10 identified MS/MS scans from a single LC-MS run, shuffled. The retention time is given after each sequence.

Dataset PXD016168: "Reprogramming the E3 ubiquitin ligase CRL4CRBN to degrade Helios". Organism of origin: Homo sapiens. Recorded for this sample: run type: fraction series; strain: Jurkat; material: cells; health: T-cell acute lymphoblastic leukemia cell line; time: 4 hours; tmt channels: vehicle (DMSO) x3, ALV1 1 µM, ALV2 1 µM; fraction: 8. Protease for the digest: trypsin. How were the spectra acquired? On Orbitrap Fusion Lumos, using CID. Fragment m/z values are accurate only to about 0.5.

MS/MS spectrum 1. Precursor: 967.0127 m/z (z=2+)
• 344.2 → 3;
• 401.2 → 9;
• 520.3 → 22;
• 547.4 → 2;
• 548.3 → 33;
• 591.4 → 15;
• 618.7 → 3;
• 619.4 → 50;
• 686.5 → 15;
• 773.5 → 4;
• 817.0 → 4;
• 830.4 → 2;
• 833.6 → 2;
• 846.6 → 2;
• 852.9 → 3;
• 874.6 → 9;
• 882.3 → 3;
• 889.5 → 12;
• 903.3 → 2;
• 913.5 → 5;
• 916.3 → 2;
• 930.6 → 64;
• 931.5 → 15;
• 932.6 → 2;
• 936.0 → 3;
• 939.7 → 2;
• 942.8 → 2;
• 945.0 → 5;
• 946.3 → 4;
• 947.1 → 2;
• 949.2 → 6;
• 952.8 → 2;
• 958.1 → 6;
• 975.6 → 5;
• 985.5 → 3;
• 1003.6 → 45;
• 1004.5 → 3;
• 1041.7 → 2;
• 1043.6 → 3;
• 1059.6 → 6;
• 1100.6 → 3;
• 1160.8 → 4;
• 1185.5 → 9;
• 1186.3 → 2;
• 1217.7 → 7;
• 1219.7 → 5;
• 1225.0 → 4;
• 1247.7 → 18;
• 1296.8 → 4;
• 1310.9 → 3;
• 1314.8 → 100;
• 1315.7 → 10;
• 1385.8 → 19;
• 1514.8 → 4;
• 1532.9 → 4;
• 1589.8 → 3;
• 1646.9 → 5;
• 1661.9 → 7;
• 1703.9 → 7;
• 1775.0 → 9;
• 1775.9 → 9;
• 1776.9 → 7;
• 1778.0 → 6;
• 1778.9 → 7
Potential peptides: {"[TMT6plex]-GGGFAPGTEPFPGLFPR": "high"}
Fragment matches: b2 = 344.2, b3 = 401.2, a4 = 520.3, b4 = 548.3, a5 = 591.4, b5 = 619.4, y6 = 686.5, b7 = 773.5, y7 = 833.6, a8 = 846.6, b8 = 874.6, y8-NH3 = 913.5, y8 = 930.6, y8 M+1 = 931.5, precursor-H2O++ = 958.1, a9 = 975.6, b9-H2O = 985.5, b9 = 1003.6, b9 M+1 = 1004.5, y9-H2O = 1041.7, y9 = 1059.6, b10 = 1100.6, y10 = 1160.8, y11 = 1217.7, a11 = 1219.7, b11 = 1247.7, y12-H2O = 1296.8, y12 = 1314.8, y12 M+1 = 1315.7, y13 = 1385.8, y14 = 1532.9, y15 = 1589.8, y16 = 1646.9, b15 = 1661.9
RT: 178.0 min

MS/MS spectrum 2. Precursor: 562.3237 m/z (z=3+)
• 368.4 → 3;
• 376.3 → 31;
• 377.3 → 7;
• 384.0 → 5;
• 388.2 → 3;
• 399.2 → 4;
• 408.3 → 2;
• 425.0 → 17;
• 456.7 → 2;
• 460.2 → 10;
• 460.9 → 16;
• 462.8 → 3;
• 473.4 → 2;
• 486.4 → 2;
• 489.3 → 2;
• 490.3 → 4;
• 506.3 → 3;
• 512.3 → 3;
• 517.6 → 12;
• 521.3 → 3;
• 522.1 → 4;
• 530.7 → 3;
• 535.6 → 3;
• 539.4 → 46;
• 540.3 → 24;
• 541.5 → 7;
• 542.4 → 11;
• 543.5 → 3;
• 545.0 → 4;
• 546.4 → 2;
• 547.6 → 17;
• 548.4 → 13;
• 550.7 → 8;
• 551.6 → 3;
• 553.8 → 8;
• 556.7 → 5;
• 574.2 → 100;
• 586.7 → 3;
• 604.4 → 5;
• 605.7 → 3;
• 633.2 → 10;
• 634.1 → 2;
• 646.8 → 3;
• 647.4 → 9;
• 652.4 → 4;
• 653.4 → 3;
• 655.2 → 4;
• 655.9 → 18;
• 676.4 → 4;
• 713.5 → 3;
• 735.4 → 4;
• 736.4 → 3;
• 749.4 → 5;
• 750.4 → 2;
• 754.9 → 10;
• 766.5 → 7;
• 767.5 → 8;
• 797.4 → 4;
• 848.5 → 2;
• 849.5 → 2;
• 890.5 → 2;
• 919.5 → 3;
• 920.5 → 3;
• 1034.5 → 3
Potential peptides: {"[TMT6plex]-INM[Oxidation]MLANLYK[TMT6plex]": "fairly high", "[TMT6plex]-INMM[Oxidation]LANLYK[TMT6plex]": "very low"}
Fragment matches for the first candidate: y1 = 376.3, y1 M+1 = 377.3, b5++ = 425.0, b6++ = 460.2, b7++ = 517.6, y2 = 539.4, b8++ = 574.2, b3 = 604.4, y3 = 652.4, b4 = 735.4, y4 = 766.5, b5 = 848.5, b6 = 919.5
RT: 150.4 min

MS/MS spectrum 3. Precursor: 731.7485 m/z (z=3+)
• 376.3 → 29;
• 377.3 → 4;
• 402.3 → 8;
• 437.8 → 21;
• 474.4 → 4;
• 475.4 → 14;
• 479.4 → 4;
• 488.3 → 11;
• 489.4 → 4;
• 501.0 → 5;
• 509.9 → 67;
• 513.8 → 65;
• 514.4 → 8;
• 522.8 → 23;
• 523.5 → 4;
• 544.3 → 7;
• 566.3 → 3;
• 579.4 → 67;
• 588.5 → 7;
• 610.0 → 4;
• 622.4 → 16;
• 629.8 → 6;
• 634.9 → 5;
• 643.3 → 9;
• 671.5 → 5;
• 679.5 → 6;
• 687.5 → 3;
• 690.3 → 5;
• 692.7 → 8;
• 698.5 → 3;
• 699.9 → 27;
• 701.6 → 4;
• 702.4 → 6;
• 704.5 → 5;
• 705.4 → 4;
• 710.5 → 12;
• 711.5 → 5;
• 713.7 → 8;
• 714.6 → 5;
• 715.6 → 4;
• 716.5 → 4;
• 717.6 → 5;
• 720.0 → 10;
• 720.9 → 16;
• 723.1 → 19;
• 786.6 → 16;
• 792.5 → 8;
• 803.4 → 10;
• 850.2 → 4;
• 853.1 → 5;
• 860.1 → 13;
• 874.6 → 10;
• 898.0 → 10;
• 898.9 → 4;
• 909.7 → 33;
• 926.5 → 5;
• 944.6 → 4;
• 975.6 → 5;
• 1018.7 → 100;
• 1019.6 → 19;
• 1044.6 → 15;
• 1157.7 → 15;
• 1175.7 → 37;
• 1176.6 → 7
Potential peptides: {"[TMT6plex]-EM[Oxidation]ALLATSLPEGIM[Oxidation]VK[TMT6plex]": "high"}
Fragment matches: y1 = 376.3, y1 M+1 = 377.3, b5++ = 402.3, b6++ = 437.8, y2 = 475.4, b2-H2O = 488.3, b2-H2O M+1 = 489.4, y7++ = 509.9, b8-H2O++ = 522.8, y8++ = 566.3, b9-H2O++ = 579.4, b9++ = 588.5, y9++ = 610.0, y3 = 622.4, b4 = 690.3, b11-H2O++ = 692.7, y4-H2O = 717.6, b12-H2O++ = 720.9, b13++ = 786.6, y5 = 792.5, b5 = 803.4, b14++ = 860.1, b6 = 874.6, b15++ = 909.7, b7 = 975.6, y7 = 1018.7, y7 M+1 = 1019.6, b8-H2O = 1044.6, b9-H2O = 1157.7, b9 = 1175.7, b9 M+1 = 1176.6
RT: 166.4 min

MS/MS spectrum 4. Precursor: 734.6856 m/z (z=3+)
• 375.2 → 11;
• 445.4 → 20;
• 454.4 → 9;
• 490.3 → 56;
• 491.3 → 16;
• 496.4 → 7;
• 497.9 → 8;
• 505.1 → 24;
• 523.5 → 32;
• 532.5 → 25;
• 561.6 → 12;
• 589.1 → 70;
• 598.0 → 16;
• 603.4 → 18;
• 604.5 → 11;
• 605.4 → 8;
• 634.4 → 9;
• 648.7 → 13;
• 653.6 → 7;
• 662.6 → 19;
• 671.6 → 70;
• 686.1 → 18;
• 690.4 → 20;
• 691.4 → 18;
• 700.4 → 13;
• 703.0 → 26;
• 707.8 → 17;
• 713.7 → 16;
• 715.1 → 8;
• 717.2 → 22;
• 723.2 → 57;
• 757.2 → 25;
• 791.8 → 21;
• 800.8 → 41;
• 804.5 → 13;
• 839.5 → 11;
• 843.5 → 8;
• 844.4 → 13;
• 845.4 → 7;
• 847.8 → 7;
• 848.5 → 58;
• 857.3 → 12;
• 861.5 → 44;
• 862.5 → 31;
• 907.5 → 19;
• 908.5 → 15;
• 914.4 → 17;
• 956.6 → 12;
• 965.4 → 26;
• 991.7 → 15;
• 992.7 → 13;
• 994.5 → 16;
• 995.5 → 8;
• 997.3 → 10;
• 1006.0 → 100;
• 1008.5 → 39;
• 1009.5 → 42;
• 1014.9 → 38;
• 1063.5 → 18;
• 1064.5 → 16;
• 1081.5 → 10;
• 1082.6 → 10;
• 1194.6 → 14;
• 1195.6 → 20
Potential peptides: {"[TMT6plex]-SSTEGSESSIM[Oxidation]GNSIDTVR": "high"}
Fragment matches: y3 = 375.2, y4 = 490.3, y4 M+1 = 491.3, b8++ = 497.9, b9-H2O++ = 532.5, y10++ = 561.6, b10-H2O++ = 589.1, b10++ = 598.0, y5 = 603.4, b4 = 634.4, y12++ = 648.7, b11++ = 671.6, y6 = 690.4, b13++ = 757.2, b14++ = 800.8, y7 = 804.5, y8-H2O = 843.5, y8-NH3 = 844.4, y8-NH3 M+1 = 845.4, b15-H2O++ = 847.8, y8 = 861.5, y8 M+1 = 862.5, b7 = 907.5, b16++ = 914.4, b8 = 994.5, b8 M+1 = 995.5, y9 = 1008.5, b18++ = 1014.9, b9-H2O = 1063.5, b9 = 1081.5, b10 = 1194.6
RT: 33.1 min

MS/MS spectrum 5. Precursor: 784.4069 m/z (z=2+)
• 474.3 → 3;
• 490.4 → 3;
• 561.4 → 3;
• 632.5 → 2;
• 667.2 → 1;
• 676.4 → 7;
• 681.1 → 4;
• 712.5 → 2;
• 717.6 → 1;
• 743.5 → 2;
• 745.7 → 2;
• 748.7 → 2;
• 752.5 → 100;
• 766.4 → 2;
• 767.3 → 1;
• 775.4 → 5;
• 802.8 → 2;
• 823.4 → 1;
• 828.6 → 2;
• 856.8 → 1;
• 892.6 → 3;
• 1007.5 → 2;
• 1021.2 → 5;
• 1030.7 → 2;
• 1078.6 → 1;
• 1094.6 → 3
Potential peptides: {"[TMT6plex]-EDSDM[Oxidation]LAAGGK[TMT6plex]": "high"}
Fragment matches: b2 = 474.3, y3 = 490.4, b4 = 676.4, precursor-H2O++ = 775.4, b5 = 823.4, y7 = 892.6, b8 = 1078.6, y9 = 1094.6
RT: 28.5 min

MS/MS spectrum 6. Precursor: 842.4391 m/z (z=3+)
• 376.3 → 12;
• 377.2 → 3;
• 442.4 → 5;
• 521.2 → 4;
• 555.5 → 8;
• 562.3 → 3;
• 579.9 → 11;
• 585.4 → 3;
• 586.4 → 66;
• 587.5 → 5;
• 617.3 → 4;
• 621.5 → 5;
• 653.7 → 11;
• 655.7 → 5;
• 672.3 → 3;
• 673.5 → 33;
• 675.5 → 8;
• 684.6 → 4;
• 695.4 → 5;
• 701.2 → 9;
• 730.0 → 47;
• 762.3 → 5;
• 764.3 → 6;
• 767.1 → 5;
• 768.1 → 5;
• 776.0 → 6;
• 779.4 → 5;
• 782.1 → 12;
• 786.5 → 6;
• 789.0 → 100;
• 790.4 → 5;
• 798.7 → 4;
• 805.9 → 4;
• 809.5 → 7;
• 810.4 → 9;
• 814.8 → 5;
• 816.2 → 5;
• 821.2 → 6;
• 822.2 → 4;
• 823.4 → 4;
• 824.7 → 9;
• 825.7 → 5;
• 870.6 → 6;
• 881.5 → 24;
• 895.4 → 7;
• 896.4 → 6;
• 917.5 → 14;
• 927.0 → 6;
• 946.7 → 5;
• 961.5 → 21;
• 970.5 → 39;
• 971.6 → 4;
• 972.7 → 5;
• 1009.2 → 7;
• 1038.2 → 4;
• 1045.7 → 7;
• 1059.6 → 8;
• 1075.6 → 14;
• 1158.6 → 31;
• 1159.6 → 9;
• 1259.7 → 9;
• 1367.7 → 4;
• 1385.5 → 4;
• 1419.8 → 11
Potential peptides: {"[TMT6plex]-VLIC[Carbamidomethyl]ESQVTC[Carbamidomethyl]C[Carbamidomethyl]C[Carbamidomethyl]LSPLK[TMT6plex]": "high"}
Fragment matches: y1 = 376.3, y1 M+1 = 377.2, b2 = 442.4, b3 = 555.5, b8++ = 579.9, y3 = 586.4, y3 M+1 = 587.5, y4 = 673.5, y5 = 786.5, y11-H2O++ = 789.0, b11++ = 790.4, b12++ = 870.6, b13++ = 927.0, y6 = 946.7, b14-H2O++ = 961.5, b14++ = 970.5, b7 = 1059.6, b16++ = 1075.6, b8 = 1158.6, b8 M+1 = 1159.6, b9 = 1259.7, y9 = 1367.7, b10 = 1419.8
RT: 159.5 min

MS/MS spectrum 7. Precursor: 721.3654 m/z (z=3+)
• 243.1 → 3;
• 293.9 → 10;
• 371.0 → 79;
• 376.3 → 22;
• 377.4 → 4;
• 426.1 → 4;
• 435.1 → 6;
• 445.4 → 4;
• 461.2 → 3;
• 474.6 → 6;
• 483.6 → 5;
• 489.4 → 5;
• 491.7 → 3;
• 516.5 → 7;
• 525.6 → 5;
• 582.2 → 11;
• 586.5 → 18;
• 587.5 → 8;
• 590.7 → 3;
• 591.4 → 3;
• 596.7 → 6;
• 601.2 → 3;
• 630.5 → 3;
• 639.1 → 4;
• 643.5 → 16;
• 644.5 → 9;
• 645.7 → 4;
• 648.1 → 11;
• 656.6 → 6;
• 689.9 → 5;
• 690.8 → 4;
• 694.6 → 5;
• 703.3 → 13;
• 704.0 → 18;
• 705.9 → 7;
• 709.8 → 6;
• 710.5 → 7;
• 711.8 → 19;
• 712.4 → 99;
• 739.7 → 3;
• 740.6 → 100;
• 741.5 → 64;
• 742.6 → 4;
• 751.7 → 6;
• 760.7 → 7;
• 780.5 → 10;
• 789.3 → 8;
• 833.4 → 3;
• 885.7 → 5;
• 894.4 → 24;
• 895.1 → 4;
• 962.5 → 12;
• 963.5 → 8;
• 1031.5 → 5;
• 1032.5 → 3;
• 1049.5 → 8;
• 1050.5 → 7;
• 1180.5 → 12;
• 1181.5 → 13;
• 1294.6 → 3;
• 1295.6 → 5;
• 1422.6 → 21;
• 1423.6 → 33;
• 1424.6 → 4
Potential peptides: {"[TMT6plex]-SQSGEDESMNQPGPIK[TMT6plex]": "high"}
Fragment matches: y3++ = 293.9, y5++ = 371.0, y1 = 376.3, y1 M+1 = 377.4, b2 = 445.4, y2 = 489.4, y3 = 586.5, y3 M+1 = 587.5, y4 = 643.5, y4 M+1 = 644.5, b10++ = 648.1, b11++ = 711.8, y5 = 740.6, b13++ = 789.3, b6 = 833.4, b15++ = 894.4, b7 = 962.5, b7 M+1 = 963.5, b8-H2O = 1031.5, b8 = 1049.5, b9 = 1180.5, b10 = 1294.6, b11 = 1422.6
RT: 41.3 min

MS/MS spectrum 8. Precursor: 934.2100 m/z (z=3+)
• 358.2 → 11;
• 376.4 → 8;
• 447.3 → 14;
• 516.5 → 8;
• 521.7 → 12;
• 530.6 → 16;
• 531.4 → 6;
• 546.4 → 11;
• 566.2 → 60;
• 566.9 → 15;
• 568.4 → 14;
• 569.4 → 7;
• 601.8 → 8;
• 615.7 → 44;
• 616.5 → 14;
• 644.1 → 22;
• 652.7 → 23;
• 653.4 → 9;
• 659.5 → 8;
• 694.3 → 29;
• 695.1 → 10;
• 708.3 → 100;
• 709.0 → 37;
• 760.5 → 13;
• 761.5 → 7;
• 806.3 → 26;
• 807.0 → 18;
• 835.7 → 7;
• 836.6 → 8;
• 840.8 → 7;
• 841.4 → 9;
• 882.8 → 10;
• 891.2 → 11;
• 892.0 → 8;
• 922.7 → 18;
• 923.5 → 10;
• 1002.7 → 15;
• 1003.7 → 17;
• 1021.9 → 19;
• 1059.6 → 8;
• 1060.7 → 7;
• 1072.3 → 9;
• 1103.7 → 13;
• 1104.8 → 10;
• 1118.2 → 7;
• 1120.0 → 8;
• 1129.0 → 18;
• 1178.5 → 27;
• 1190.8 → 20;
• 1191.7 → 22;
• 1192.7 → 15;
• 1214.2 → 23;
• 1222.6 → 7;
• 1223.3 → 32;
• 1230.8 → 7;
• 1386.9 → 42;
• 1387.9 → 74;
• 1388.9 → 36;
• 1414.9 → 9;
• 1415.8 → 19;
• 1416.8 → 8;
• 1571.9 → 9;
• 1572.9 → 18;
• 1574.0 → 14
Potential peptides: {"[TMT6plex]-QPIPVASHAVGQPVSTGGQTLVAK[TMT6plex]": "high"}
Fragment matches: b1 = 358.2, y1 = 376.4, y2 = 447.3, b8++ = 530.6, y3 = 546.4, b9++ = 566.2, b3 = 568.4, b10++ = 615.7, b11++ = 644.1, y4 = 659.5, y12++ = 694.3, b12++ = 708.3, y5 = 760.5, y5 M+1 = 761.5, b14++ = 806.3, b6 = 835.7, b15-H2O++ = 840.8, b16-H2O++ = 891.2, b7 = 922.7, b7 M+1 = 923.5, y8 = 1002.7, b8 = 1059.6, y9 = 1103.7, y9 M+1 = 1104.8, y10 = 1190.8, y23++ = 1222.6, y12 = 1386.9, b12 = 1414.9, y14 = 1571.9
RT: 96.5 min

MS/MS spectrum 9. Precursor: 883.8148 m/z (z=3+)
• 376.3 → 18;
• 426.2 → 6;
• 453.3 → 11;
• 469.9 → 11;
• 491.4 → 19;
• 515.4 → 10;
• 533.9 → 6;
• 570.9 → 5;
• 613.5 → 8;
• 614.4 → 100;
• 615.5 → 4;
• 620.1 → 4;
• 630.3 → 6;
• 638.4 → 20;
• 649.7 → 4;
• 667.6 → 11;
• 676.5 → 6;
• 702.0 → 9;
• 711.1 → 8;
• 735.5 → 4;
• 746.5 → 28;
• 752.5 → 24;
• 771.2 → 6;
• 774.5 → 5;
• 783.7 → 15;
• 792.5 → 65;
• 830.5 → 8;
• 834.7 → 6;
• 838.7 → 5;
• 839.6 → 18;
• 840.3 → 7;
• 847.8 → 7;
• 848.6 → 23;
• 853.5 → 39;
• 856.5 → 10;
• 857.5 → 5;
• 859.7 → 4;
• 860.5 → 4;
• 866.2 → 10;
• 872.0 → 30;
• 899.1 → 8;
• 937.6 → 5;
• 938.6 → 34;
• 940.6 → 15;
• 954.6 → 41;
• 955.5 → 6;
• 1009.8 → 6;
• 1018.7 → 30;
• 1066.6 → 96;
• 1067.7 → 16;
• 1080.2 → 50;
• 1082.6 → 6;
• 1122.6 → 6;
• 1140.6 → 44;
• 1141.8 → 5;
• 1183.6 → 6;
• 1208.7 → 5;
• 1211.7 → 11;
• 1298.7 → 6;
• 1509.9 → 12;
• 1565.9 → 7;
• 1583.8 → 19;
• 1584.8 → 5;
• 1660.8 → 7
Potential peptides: {"[TMT6plex]-ATLVPQVQPSTSAWTTNFDK[TMT6plex]": "high"}
Fragment matches: y1 = 376.3, b7++ = 469.9, y2 = 491.4, b3 = 515.4, y7++ = 570.9, b4 = 614.4, b4 M+1 = 615.5, y3 = 638.4, b11-H2O++ = 667.6, b11++ = 676.5, b12-H2O++ = 711.1, b13-H2O++ = 746.5, y4 = 752.5, y12++ = 792.5, b6 = 839.6, b14++ = 848.6, y5 = 853.5, y13++ = 856.5, b15++ = 899.1, y6-NH3 = 937.6, b7 = 938.6, b16-H2O++ = 940.6, y6 = 954.6, y6 M+1 = 955.5, y16++ = 1018.7, b8 = 1066.6, b8 M+1 = 1067.7, b18++ = 1080.2, y7-H2O = 1122.6, y7 = 1140.6, y7 M+1 = 1141.8, y8 = 1211.7, y9 = 1298.7, b13 = 1509.9, y12-H2O = 1565.9, y12 = 1583.8, y12 M+1 = 1584.8
RT: 169.7 min

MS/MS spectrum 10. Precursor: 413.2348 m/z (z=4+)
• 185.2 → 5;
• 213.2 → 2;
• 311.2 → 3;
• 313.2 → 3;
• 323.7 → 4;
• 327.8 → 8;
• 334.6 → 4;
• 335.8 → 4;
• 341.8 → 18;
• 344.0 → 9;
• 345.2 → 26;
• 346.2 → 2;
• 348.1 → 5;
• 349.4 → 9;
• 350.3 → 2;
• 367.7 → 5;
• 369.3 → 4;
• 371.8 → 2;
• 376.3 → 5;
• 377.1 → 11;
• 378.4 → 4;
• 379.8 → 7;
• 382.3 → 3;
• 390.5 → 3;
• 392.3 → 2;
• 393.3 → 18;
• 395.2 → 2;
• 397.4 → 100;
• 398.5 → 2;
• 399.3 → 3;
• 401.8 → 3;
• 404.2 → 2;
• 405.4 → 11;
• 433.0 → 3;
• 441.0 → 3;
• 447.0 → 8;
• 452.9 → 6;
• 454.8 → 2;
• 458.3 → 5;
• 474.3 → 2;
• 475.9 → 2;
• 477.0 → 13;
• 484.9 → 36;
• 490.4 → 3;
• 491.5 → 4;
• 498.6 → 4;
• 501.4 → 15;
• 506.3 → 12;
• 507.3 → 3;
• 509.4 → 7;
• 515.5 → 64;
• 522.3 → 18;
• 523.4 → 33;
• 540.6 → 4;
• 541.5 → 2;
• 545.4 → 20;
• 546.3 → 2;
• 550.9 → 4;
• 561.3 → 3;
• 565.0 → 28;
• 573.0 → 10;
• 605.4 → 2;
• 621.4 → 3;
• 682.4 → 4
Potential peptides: {"[TMT6plex]-MLAHPLHVISM[Oxidation]R": "fairly high", "[TMT6plex]-M[Oxidation]LAHPLHVISMR": "very low"}
Fragment matches for the first candidate: b4++ = 341.8, b7+++ = 344.0, b8+++ = 377.1, y10+++ = 393.3, b2 = 474.3, y8++ = 484.9, b7-H2O++ = 506.3, b7++ = 515.5, y4 = 522.3, b3 = 545.4, b3 M+1 = 546.3, b8++ = 565.0, b4 = 682.4
RT: 57.6 min